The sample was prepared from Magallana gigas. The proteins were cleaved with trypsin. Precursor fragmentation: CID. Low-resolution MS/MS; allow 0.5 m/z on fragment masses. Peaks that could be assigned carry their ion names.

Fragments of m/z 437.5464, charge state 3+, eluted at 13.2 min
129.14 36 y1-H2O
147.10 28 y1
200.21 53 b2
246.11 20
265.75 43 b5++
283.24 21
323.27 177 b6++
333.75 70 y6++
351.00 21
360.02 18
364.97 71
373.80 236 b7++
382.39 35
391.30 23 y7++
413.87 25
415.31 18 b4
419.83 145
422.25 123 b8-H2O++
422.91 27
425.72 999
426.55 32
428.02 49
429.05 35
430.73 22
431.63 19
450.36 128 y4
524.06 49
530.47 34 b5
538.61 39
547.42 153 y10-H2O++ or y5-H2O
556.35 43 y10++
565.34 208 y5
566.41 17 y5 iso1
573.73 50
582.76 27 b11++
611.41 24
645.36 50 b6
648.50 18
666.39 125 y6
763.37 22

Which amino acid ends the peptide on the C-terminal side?
Lysine (K)

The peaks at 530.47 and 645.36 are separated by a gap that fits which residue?
Delta = 114.89; match: aspartate (D) (residue mass 115.03).

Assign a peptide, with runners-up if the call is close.
AKTNDDTDGFVK
Confidence: very high